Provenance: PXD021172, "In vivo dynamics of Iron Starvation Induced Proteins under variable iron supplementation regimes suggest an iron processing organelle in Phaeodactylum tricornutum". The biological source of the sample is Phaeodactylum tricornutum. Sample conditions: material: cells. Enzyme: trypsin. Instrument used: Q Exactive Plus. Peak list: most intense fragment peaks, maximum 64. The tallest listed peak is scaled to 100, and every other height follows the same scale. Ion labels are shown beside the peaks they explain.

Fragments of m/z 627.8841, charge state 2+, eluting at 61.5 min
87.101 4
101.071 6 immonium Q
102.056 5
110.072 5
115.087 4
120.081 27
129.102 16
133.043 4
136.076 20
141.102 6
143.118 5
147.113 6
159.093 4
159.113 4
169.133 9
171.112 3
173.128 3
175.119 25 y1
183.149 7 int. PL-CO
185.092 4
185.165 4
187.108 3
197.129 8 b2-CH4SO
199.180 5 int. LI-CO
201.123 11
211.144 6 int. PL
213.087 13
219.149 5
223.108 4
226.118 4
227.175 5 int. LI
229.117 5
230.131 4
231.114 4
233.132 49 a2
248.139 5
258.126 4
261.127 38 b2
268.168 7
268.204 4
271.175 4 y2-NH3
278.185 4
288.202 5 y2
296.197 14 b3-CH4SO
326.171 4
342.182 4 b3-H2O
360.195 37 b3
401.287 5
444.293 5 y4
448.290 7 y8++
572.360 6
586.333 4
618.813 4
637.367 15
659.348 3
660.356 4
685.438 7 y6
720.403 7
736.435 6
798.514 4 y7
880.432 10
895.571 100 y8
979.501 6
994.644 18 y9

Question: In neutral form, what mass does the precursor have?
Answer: Subtract 1.00728 from the m/z and multiply the result by 2: 1253.754 Da.

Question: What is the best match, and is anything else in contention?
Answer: M(ox)IVPLIQGVLR
Est. probability: 99%

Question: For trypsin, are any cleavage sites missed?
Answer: No.

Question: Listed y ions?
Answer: y1, y2, y4, y6, y7, y8 and y9.

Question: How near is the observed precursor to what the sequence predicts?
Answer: The error is +0.5 ppm, given a calculated m/z of 627.8838.

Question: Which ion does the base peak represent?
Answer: The peak at m/z 895.571 is assigned to y8, which represents the last 8 residues (PLIQGVLR), charge 1+.